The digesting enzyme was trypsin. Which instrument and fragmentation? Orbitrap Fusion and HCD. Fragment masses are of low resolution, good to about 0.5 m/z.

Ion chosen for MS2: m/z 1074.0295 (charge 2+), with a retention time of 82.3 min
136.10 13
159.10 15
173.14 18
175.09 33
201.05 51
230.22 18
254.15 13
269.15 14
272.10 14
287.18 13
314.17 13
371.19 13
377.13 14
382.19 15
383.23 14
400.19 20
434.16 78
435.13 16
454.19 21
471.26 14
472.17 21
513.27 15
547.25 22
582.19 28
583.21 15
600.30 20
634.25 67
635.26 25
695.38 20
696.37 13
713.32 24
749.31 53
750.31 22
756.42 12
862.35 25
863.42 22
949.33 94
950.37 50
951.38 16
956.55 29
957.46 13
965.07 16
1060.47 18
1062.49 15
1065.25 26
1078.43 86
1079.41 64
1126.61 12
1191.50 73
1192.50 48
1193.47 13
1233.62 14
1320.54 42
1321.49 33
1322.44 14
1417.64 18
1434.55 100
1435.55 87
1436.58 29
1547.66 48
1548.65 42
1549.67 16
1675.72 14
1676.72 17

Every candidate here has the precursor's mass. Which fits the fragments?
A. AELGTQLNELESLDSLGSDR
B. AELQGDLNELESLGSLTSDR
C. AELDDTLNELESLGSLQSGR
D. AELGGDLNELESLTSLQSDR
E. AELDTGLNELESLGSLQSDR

A. Ion matches (b and y): 21 for A, 4 for B, 4 for C, 5 for D and 4 for E.

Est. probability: 99%
Peak assignments: {"175.09": "y1", "377.13": "y3", "434.16": "y4", "547.25": "y5", "634.25": "y6", "749.31": "y7", "862.35": "y8", "949.33": "y9", "1078.43": "y10", "1191.50": "y11", "1320.54": "y12", "1434.55": "y13", "1547.66": "y14", "1675.72": "y15", "201.05": "b2", "314.17": "b3", "371.19": "b4", "472.17": "b5", "600.30": "b6", "713.32": "b7", "956.55": "b9", "272.10": "y2-18", "1060.47": "y10-18", "1417.64": "y13-17", "965.07": "y18-18(2+)", "454.19": "b5-18", "582.19": "b6-18", "695.38": "b7-18", "173.14": "a2", "1065.25": "precursor-18(2+)", "435.13": "y4+i", "635.26": "y6+i", "750.31": "y7+i", "950.37": "y9+i", "957.46": "b9+i", "1079.41": "y10+i", "1192.50": "y11+i", "1321.49": "y12+i", "1435.55": "y13+i", "1548.65": "y14+i", "1676.72": "y15+i"}